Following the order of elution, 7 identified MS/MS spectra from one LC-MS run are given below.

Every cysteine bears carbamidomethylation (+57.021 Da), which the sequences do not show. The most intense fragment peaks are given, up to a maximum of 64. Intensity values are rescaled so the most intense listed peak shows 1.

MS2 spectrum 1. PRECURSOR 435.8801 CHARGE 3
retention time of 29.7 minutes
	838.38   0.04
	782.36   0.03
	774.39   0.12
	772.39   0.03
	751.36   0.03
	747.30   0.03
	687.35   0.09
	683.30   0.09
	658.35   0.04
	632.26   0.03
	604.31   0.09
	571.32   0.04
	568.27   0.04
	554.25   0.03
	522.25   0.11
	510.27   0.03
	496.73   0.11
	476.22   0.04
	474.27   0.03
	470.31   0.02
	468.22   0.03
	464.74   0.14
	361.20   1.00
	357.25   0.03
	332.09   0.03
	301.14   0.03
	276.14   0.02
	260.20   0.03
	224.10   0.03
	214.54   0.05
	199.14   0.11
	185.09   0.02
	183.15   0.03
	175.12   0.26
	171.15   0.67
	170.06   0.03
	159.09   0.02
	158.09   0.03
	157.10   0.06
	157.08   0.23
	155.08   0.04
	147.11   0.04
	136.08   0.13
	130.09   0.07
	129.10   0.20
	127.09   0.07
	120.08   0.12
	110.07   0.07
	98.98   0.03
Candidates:
* VVDGPSM(+15.99)KDWR - very high
Mods: oxidation on M7 | Protein: Glyceraldehyde-3-phosphate dehydrogenase (DPMN_123012, A0A9D4GTI0)
Labelled peaks: 127.09 (int(GP-CO)) | 155.08 (int(GP)) | 157.10 (int(PS-CO)) | 158.09 (y1-NH3) | 159.09 (immonium W) | 171.15 (a2) | 175.12 (y1) | 185.09 (int(PS)) | 199.14 (b2) | 361.20 (y2) | 464.74 (y8-CH4SO^2) | 468.22 (y7^2) | 476.22 (y3) | 496.73 (y8^2) | 522.25 (y9-CH4SO^2) | 554.25 (y9^2) | 604.31 (y4) | 687.35 (y5-CH4SO) | 751.36 (y5) | 774.39 (y6-CH4SO) | 838.38 (y6)

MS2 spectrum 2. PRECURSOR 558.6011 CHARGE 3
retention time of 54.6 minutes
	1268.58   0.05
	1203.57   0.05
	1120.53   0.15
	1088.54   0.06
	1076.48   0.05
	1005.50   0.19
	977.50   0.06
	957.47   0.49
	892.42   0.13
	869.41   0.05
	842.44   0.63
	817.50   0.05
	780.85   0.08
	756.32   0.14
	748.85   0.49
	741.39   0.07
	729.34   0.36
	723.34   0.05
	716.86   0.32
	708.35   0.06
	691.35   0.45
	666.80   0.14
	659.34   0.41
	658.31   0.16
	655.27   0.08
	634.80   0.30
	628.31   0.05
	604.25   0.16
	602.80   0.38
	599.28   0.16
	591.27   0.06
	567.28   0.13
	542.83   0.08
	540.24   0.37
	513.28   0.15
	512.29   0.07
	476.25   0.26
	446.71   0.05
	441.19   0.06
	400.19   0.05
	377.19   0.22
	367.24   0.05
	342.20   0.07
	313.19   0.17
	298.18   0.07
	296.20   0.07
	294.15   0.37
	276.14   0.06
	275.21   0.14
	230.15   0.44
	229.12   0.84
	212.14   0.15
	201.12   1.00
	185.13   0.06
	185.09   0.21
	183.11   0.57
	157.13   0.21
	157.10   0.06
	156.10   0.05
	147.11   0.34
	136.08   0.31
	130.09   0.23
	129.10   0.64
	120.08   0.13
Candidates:
* LDLAGRDLTDYM(+15.99)M(+15.99)K - very high
Mods: oxidation on M12 and oxidation on M13
Labelled peaks: 129.10 (y1-H2O) | 130.09 (y1-NH3) | 136.08 (immonium Y) | 147.11 (y1) | 201.12 (a2) | 229.12 (b2) | 230.15 (y2-CH4SO) | 276.14 (y2-H2O) | 294.15 (y2) | 342.20 (b3) | 377.19 (y3-CH4SO) | 400.19 (int(AGRD)) | 441.19 (y3) | 540.24 (y4-CH4SO) | 604.25 (y4) | 634.80 (y11-CH4SO^2) | 655.27 (y5-CH4SO) | 666.80 (y11^2) | 691.35 (y12-CH4SO^2) | 723.34 (y12^2) | 741.39 (b7) | 748.85 (y13-CH4SO^2) | 780.85 (y13^2)

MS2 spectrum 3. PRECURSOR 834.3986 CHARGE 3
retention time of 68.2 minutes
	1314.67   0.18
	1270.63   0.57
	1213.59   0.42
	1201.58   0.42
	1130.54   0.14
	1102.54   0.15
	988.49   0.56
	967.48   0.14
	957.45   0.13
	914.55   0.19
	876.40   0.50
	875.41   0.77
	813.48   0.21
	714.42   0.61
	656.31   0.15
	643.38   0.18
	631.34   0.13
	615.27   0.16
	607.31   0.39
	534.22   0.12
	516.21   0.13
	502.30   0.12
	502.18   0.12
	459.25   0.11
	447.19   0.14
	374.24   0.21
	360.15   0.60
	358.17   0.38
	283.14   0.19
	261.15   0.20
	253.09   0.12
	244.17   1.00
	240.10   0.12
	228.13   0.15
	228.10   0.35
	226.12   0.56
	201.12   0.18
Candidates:
* AVGDPFDSSVQQGPQIDEEQLNK - high
Mods: none | Protein: Omega-crystallin (DPMN_137936, A0A9D4G6D6)
Labelled peaks: 228.13 (b3) | 261.15 (y2) | 283.14 (int(QGP)) | 360.15 (int(DPF)) | 374.24 (y3) | 447.19 (int(PFDS)) | 502.18 (int(DEEQ)) | 502.30 (y4) | 534.22 (int(PFDSS)) | 607.31 (y10^2) | 631.34 (y5) | 875.41 (y7) | 957.45 (b10-H2O) | 988.49 (y8) | 1213.59 (y10) | 1270.63 (y11)

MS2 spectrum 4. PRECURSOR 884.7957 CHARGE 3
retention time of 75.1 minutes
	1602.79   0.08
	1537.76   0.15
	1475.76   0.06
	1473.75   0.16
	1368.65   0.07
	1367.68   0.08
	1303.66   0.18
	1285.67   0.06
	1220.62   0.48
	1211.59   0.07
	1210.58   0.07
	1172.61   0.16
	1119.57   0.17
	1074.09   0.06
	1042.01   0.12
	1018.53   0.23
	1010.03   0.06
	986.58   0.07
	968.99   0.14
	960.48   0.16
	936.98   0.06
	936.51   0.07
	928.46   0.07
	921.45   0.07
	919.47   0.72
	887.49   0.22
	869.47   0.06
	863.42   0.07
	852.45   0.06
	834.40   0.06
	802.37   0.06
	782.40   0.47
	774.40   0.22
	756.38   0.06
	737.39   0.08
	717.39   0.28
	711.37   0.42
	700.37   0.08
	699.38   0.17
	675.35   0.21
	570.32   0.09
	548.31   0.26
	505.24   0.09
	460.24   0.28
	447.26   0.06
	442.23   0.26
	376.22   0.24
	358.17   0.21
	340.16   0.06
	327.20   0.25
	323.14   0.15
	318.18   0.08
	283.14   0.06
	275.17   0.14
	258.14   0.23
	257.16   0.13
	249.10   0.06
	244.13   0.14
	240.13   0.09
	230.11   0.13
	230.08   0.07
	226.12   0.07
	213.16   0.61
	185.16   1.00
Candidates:
* VINDKFGIVEGLM(+15.99)TTVHAYTATQK - very high
Mods: oxidation on M13 | Protein: Glyceraldehyde-3-phosphate dehydrogenase (DPMN_123012, A0A9D4GTI0)
Labelled peaks: 185.16 (a2) | 213.16 (b2) | 230.08 (int(ND)) | 230.11 (int(TQ)) | 244.13 (int(DK)) | 257.16 (y2-H2O) | 258.14 (y2-NH3) | 275.17 (y2) | 318.18 (int(FGI)) | 327.20 (b3) | 358.17 (int(NDK)) | 376.22 (y3) | 442.23 (b4) | 447.26 (y4) | 460.24 (y8^2) | 505.24 (int(NDKF)) | 548.31 (y5) | 570.32 (b5) | 699.38 (b6-H2O) | 700.37 (b6-NH3) | 711.37 (y6) | 717.39 (b6) | 774.40 (b7) | 782.40 (y7) | 887.49 (b8) | 919.47 (y8) | 986.58 (b9) | 1010.03 (y19-CH4SO^2) | 1018.53 (y9) | 1042.01 (y19^2) | 1119.57 (y10) | 1172.61 (b11) | 1211.59 (y22-H2O^2) | 1220.62 (y11) | 1303.66 (y12-CH4SO) | 1367.68 (y12) | 1537.76 (y14)

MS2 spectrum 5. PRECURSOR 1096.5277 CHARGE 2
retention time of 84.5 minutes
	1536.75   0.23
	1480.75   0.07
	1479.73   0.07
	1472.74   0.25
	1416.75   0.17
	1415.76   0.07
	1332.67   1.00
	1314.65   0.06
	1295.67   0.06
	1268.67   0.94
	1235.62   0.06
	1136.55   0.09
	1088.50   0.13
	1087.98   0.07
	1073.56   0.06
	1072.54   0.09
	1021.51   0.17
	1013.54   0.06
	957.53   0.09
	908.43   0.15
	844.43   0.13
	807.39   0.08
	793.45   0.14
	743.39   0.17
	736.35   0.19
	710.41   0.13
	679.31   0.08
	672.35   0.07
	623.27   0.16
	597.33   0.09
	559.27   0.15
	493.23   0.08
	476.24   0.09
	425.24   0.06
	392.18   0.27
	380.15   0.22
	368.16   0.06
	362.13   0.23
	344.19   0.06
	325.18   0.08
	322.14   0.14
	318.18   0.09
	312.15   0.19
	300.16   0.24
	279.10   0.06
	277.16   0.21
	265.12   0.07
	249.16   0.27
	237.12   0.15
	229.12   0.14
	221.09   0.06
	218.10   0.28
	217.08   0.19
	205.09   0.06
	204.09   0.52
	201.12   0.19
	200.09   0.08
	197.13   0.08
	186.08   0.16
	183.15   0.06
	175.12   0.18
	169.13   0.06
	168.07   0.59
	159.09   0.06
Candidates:
* LYDTYGFPVDLTALM(+15.99)AEEK - very high
Mods: oxidation on M15 | Protein: Alanine--tRNA ligase (DPMN_169393, A0A9D4DV47)
Labelled peaks: 249.16 (a2) | 277.16 (b2) | 312.15 (int(PVD)) | 322.14 (int(TYG)) | 362.13 (int(YDT-H2O)) | 368.16 (int(YGF)) | 380.15 (int(YDT)) | 392.18 (b3) | 476.24 (y4) | 493.23 (b4) | 559.27 (y5-CH4SO) | 597.33 (int(PVDLTA)) | 623.27 (y5) | 672.35 (y6-CH4SO) | 736.35 (y6) | 743.39 (y7-CH4SO) | 807.39 (y7) | 908.43 (y8) | 957.53 (y9-CH4SO) | 1021.51 (y9) | 1136.55 (y10) | 1235.62 (y11) | 1268.67 (y12-CH4SO) | 1314.65 (y12-H2O) | 1332.67 (y12) | 1479.73 (y13) | 1480.75 (y13 iso1) | 1536.75 (y14)

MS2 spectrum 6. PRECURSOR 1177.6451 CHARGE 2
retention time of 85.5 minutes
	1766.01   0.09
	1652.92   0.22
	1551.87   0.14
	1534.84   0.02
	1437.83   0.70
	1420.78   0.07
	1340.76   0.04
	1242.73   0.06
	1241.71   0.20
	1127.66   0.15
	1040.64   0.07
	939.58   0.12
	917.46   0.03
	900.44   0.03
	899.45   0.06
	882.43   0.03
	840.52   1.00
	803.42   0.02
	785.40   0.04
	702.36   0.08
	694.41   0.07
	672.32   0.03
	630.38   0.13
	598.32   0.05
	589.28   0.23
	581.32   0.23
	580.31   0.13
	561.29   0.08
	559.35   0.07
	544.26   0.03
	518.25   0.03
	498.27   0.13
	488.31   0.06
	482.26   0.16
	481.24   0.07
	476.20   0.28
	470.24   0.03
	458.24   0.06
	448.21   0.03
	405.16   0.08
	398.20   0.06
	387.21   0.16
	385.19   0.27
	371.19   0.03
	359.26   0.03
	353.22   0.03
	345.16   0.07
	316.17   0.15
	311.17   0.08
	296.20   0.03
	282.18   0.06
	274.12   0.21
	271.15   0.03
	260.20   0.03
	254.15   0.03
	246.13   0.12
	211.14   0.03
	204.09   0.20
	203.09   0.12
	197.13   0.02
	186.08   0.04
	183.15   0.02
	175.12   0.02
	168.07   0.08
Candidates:
* AMICIITNPVNSTVPIAAEVLK - very high
Mods: only the fixed ones | Protein: Malate dehydrogenase (DPMN_015917, A0A9D4S426)
Labelled peaks: 183.15 (int(PI-CO)) | 197.13 (int(PV)) | 203.09 (b2) | 211.14 (int(PI)) | 246.13 (int(IC-CO)) | 260.20 (y2) | 274.12 (int(IC)) | 282.18 (int(PIA)) | 311.17 (int(NPV)) | 316.17 (b3) | 353.22 (int(PIAA)) | 359.26 (y3) | 371.19 (int(AAEV)) | 387.21 (int(ICI)) | 398.20 (int(PVNS)) | 405.16 (int(MIC)) | 448.21 (a4) | 476.20 (b4) | 482.26 (int(PIAAE)) | 488.31 (y4) | 518.25 (int(MICI)) | 559.35 (y5) | 561.29 (a5) | 589.28 (b5) | 598.32 (int(PVNSTV)) | 630.38 (y6) | 702.36 (b6) | 785.40 (b7-H2O) | 803.42 (b7) | 840.52 (y8) | 899.45 (b8-H2O) | 900.44 (b8-NH3) | 917.46 (b8) | 939.58 (y9) | 1040.64 (y10) | 1127.66 (y11) | 1241.71 (y12) | 1340.76 (y13) | 1420.78 (y14-NH3) | 1437.83 (y14) | 1534.84 (y15-NH3) | 1551.87 (y15) | 1652.92 (y16) | 1766.01 (y17)

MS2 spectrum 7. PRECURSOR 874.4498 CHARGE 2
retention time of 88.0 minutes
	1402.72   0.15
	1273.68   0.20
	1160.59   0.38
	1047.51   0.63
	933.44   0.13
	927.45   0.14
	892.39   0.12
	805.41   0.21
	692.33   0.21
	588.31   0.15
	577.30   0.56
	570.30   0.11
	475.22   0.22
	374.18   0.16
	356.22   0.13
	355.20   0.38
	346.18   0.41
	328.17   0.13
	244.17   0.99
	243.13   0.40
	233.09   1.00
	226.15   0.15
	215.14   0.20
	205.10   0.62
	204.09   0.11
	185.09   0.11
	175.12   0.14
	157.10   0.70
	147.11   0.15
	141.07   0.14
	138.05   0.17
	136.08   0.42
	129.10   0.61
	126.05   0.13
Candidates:
* TMLELLNQLDGFEPK - very high
Mods: none | Protein: AAA+ ATPase domain-containing protein (DPMN_057700, A0A9D4C0Q5)
Labelled peaks: 129.10 (y1-H2O) | 147.11 (y1) | 205.10 (a2) | 215.14 (int(LE-CO)) | 226.15 (y2-H2O) | 233.09 (b2) | 243.13 (int(LE)) | 244.17 (y2) | 328.17 (b3-H2O) | 346.18 (b3) | 355.20 (y3-H2O) | 356.22 (int(LEL)) | 374.18 (int(MLE)) | 475.22 (b4) | 570.30 (b5-H2O) | 577.30 (y5) | 588.31 (b5) | 692.33 (y6) | 805.41 (y7) | 1047.51 (y9) | 1160.59 (y10) | 1273.68 (y11) | 1402.72 (y12)

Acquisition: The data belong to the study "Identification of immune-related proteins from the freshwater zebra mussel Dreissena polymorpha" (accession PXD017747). The sample analysed here came from Dreissena polymorpha. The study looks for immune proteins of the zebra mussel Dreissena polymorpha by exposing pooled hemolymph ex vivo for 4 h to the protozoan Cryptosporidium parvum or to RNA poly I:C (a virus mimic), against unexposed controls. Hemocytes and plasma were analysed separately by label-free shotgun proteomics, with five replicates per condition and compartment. Proteolysis was carried out with trypsin. The mass spectrometer was Q Exactive HF.